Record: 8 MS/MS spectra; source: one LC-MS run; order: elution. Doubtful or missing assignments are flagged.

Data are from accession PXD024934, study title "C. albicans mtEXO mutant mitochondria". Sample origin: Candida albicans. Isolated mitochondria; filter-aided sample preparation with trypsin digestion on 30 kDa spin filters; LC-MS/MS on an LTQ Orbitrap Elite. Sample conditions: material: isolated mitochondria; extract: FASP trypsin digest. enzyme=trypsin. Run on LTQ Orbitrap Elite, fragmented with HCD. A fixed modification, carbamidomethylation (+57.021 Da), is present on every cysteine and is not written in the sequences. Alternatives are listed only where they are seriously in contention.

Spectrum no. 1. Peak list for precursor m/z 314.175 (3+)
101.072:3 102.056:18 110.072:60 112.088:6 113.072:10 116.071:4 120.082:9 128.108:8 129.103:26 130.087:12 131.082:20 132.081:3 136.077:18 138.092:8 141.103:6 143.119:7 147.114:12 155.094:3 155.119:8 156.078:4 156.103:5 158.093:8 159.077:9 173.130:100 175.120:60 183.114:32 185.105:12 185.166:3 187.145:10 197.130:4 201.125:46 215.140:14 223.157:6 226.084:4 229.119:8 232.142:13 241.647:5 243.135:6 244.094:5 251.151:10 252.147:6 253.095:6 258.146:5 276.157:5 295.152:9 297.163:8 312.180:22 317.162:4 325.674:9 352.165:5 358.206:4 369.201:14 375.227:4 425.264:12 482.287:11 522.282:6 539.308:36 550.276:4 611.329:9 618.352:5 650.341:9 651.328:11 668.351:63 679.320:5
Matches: {"ASIENLHR via the M+1 peak": 0.99}
PTMs: none
Elemental formula: C39H66N14O13
Bonds covered: 6 of 7
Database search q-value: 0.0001
Residues whose order the peaks leave open: A1-S2
Peak identities:
- 102.056: imm. E
- 110.072: imm. H
- 112.088: imm. R-NH3
- 131.082: a2
- 158.093: y1-NH3
- 159.077: b2
- 175.120: y1
- 295.152: y2-NH3
- 312.180: y2
- 325.674: y5-H2O^2+
- 425.264: y3
- 522.282: y4-NH3
- 539.308: y4
- 650.341: y5-H2O
- 651.328: y5-NH3
- 668.351: y5

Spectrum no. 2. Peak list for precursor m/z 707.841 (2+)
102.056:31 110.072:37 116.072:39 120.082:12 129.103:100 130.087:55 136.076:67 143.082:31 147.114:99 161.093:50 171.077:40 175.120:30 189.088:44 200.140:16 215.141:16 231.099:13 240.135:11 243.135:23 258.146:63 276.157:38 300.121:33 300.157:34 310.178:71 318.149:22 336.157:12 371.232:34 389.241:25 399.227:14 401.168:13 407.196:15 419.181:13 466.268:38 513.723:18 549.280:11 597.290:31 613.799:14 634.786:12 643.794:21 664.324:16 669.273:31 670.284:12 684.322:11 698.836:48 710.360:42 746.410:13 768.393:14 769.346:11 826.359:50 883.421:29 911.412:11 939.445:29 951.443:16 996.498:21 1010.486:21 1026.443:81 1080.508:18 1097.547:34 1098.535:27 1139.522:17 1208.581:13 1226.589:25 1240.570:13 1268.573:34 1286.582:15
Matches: {"STETIDNKDIEK and a sodium ion in place of a proton (+21.982 Da), position not fixed by the fragments": 0.90}
Peak identities:
- 102.056: imm. E
- 129.103: y1-H2O
- 130.087: y1-NH3
- 147.114: y1
- 161.093: a2
- 171.077: b2-H2O
- 189.088: b2
- 215.141: internal TI
- 231.099: internal TE
- 243.135: internal IE
- 258.146: y2-H2O
- 276.157: y2
- 300.121: b3-H2O
- 371.232: y3-H2O
- 389.241: y3
- 401.168: b4-H2O
- 419.181: b4
- 513.723: b9^2+
- 549.280: y9^2+
- 613.799: y10^2+
- 634.786: b11^2+
- 664.324: y11^2+
- 669.273: b6
- 698.836: precursor-H2O^2+
- 746.410: y6
- 883.421: y7
- 911.412: b8
- 996.498: y8
- 1026.443: b9
- 1080.508: y9-NH3
- 1097.547: y9
- 1139.522: b10
- 1208.581: y10-H2O
- 1226.589: y10
- 1240.570: a11
- 1268.573: b11

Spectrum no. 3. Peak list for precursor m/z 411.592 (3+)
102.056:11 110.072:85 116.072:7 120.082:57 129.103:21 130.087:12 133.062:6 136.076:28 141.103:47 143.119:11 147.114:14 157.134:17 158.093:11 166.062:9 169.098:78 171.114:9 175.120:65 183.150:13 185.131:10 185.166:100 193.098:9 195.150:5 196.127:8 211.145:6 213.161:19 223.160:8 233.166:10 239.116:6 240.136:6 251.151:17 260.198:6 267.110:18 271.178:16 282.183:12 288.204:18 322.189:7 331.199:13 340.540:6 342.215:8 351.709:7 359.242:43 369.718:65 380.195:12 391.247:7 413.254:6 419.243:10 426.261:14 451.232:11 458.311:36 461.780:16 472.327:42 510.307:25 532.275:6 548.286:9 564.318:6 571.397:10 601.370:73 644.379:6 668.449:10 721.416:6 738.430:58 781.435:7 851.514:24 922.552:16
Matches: {"VLPALHEIAIR via the M+1 peak": 0.99}
PTMs: none
Elemental formula: C57H98N16O14
Bonds covered: 9 of 10
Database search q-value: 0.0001
Residues whose order the peaks leave open: V1-L2
Peak identities:
- 102.056: imm. E
- 110.072: imm. H
- 141.103: internal PA-CO
- 157.134: internal AL-CO
- 158.093: y1-NH3
- 169.098: internal PA
- 175.120: y1
- 183.150: internal LP-CO
- 185.131: internal AL
- 185.166: a2
- 195.150: b2-H2O
- 211.145: internal LP
- 213.161: b2
- 239.116: internal HE-CO
- 251.151: internal LH
- 267.110: internal HE
- 271.178: y2-NH3
- 282.183: internal LPA
- 288.204: y2
- 322.189: internal ALH
- 340.540: y9^3+
- 342.215: y3-NH3
- 359.242: y3
- 369.718: y6^2+
- 380.195: internal LHE
- 419.243: internal PALH
- 426.261: y7^2+
- 451.232: internal ALHE
- 461.780: y8^2+
- 472.327: y4
- 510.307: y9^2+
- 548.286: internal PALHE
- 601.370: y5
- 738.430: y6
- 851.514: y7
- 922.552: y8

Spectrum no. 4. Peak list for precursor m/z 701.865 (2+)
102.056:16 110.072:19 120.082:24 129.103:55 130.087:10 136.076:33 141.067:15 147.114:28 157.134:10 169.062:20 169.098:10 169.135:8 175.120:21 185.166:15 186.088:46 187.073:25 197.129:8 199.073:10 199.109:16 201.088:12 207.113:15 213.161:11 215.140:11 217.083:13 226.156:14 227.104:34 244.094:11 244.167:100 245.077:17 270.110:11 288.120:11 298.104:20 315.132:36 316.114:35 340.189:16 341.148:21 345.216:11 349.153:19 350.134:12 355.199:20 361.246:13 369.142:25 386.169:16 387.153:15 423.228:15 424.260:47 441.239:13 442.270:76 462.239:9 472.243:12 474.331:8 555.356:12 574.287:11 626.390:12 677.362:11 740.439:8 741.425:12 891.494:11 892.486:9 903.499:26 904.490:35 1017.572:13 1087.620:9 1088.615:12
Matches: {"ANEAIYN[Deamidated]AIPTPK": 0.98}
PTMs: deamidation on N7
Elemental formula: C63H99N15O21
Bonds covered: 11 of 12
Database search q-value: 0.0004
Residues whose order the peaks leave open: A1-N2
Peak identities:
- 102.056: imm. E
- 129.103: y1-H2O
- 130.087: y1-NH3
- 136.076: imm. Y
- 147.114: y1
- 169.062: b2-NH3
- 186.088: b2
- 187.073: internal N[Deamidated]A
- 199.109: internal PT
- 201.088: internal EA
- 226.156: y2-H2O
- 244.094: internal NE
- 244.167: y2
- 298.104: b3-NH3
- 315.132: b3
- 345.216: y3
- 369.142: b4-NH3
- 386.169: b4
- 424.260: y4-H2O
- 442.270: y4
- 555.356: y5
- 626.390: y6
- 741.425: y7
- 904.490: y8
- 1017.572: y9
- 1088.615: y10

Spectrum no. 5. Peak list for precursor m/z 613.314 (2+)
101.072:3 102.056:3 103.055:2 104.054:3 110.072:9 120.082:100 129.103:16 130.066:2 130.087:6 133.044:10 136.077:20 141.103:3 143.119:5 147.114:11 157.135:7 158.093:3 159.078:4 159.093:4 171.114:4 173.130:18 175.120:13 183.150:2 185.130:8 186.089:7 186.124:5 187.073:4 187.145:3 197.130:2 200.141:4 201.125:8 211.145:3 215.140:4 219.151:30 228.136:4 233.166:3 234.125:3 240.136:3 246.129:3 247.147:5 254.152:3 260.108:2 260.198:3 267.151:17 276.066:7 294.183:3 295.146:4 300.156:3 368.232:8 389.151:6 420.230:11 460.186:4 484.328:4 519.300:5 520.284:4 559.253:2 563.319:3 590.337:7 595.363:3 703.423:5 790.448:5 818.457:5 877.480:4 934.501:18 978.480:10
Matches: {"FVCDLAVCIK via the M+1 peak": 0.99}
PTMs: only the fixed ones
Elemental formula: C54H89N13O15S2
Bonds covered: 8 of 9
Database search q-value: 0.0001
Residues whose order the peaks leave open: F1-V2
Peak identities:
- 120.082: imm. F
- 129.103: y1-H2O
- 130.087: y1-NH3
- 133.044: imm. C(cam)
- 147.114: y1
- 219.151: a2
- 247.147: b2
- 260.198: y2
- 300.156: internal DLA
- 389.151: internal CDL
- 420.230: y3
- 460.186: internal CDLA
- 519.300: y4
- 590.337: y5
- 703.423: y6
- 818.457: y7
- 978.480: y8

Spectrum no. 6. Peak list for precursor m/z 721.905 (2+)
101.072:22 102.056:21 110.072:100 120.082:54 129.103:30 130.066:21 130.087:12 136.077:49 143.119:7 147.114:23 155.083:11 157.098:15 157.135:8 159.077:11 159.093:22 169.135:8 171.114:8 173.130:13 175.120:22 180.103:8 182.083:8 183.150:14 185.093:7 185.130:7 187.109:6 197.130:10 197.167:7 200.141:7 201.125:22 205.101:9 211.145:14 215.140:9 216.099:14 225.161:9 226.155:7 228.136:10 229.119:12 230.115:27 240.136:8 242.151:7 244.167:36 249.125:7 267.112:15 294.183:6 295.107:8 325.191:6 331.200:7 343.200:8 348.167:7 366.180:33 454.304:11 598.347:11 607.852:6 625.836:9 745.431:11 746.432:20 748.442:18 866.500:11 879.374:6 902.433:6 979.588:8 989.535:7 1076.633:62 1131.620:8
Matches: {"VEHPLFANFVLR via the M+1 peak": 0.70}
Peak identities:
- 102.056: imm. E
- 110.072: imm. H
- 120.082: imm. F
- 175.120: y1
- 201.125: a2
- 229.119: b2
- 348.167: b3-H2O
- 366.180: b3
- 625.836: b11-NH3^2+
- 866.500: y7
- 979.588: y8
- 1076.633: y9

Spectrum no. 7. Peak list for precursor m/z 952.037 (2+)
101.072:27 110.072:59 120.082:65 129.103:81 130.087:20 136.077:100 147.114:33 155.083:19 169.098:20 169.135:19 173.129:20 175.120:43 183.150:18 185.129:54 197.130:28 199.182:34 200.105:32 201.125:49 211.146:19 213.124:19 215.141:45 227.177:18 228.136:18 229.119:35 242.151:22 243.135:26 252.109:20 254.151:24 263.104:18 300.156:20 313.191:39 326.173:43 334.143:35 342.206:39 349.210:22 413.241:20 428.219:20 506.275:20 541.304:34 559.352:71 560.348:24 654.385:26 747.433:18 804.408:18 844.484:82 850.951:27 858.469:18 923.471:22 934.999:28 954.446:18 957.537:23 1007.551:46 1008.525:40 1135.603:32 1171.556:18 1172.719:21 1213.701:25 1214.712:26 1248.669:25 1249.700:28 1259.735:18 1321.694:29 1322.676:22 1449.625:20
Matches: {"LDIAQLIQYPSTPITTK via the M+1 peak": 0.99}
PTMs: none
Elemental formula: C87H144N20O27
Bonds covered: 12 of 16
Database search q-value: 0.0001
Residues whose order the peaks leave open: L1-D2, S11-T12, P13-I14
Peak identities:
- 101.072: imm. Q
- 129.103: y1-H2O
- 130.087: y1-NH3
- 136.077: imm. Y
- 147.114: y1
- 201.125: a2
- 229.119: b2
- 300.156: internal DIA
- 313.191: internal IAQ
- 342.206: b3
- 349.210: y3
- 413.241: b4
- 428.219: internal DIAQ
- 541.304: b5
- 559.352: y5
- 654.385: b6
- 747.433: y7
- 844.484: y8
- 1007.551: y9
- 1135.603: y10
- 1248.669: y11

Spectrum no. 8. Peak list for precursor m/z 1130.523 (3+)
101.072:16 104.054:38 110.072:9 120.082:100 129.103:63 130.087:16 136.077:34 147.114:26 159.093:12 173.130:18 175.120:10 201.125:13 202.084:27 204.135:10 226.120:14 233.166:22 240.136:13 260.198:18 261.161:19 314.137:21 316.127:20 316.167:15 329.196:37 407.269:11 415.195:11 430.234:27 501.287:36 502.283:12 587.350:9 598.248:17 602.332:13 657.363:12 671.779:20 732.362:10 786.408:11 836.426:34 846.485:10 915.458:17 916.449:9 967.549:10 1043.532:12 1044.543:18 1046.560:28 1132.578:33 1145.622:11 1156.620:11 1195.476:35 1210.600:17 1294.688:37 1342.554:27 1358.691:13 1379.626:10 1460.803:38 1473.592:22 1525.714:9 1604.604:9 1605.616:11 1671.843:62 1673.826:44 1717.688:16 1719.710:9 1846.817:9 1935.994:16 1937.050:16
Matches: {"KQYEDDETGEFMMLPTDMALKEESYFLK via the M+1 peak": 0.99}
PTMs: none
Elemental formula: C150H226N32O51S3
Bonds covered: 14 of 27
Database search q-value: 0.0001
Residues whose order the peaks leave open: K1-E10, P15-D17, M18-A19, S24-Y25
Peak identities:
- 101.072: imm. Q
- 104.054: imm. M
- 120.082: imm. F
- 129.103: y1-H2O
- 130.087: y1-NH3
- 136.077: imm. Y
- 147.114: y1
- 204.135: y3^2+
- 233.166: internal FL-CO
- 240.136: b2-NH3
- 260.198: y2
- 261.161: internal FL
- 314.137: internal PTD
- 407.269: y3
- 598.248: b10^2+
- 657.363: y5
- 671.779: b11^2+
- 786.408: y6
- 836.426: y14^2+
- 915.458: y7
- 1043.532: y8
- 1044.543: y8 iso1
- 1156.620: y9
- 1195.476: b10
- 1342.554: b11
- 1358.691: y11
- 1473.592: b12
- 1604.604: b13
- 1605.616: b13 iso1
- 1671.843: y14
- 1717.688: b14